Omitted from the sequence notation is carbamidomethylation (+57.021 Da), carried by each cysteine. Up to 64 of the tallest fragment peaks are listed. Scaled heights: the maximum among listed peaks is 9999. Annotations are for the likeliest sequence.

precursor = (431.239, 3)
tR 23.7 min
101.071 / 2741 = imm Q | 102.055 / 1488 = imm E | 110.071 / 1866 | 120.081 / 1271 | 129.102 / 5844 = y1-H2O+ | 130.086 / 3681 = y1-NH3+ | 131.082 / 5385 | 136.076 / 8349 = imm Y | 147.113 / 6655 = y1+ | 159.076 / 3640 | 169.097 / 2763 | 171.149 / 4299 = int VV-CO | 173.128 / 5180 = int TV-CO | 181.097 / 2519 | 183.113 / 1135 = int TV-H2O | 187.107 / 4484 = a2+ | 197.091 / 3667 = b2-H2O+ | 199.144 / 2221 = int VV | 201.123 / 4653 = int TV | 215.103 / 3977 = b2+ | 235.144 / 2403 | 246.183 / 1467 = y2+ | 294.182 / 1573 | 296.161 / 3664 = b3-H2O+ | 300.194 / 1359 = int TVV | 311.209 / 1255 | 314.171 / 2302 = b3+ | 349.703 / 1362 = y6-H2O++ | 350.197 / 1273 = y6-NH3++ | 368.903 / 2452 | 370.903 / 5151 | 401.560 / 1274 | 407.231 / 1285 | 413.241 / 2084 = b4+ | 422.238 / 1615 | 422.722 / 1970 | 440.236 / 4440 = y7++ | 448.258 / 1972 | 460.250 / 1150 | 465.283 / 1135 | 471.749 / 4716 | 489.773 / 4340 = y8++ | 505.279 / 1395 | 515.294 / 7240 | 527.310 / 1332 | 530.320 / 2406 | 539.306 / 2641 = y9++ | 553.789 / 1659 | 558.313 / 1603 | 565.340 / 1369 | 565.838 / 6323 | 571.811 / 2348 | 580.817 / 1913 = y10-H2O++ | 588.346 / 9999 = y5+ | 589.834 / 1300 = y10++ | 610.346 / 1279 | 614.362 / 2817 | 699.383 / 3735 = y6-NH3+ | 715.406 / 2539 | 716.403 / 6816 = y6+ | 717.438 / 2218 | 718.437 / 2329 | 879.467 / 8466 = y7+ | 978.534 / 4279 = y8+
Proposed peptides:
1. (ac)-ATVVYQGERVK - almost certain, 99%
Elemental formula: C57H94N16O18
Matched intensity: 59%
Protein's organism: Homo sapiens
Measured neutral mass: 1290.695 Da

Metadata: The sample was taken from Homo sapiens. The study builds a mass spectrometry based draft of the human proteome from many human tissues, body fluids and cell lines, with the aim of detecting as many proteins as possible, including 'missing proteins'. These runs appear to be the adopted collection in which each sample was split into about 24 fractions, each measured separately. Proteins were subjected to digestion with trypsin. Which fragmentation method? HCD.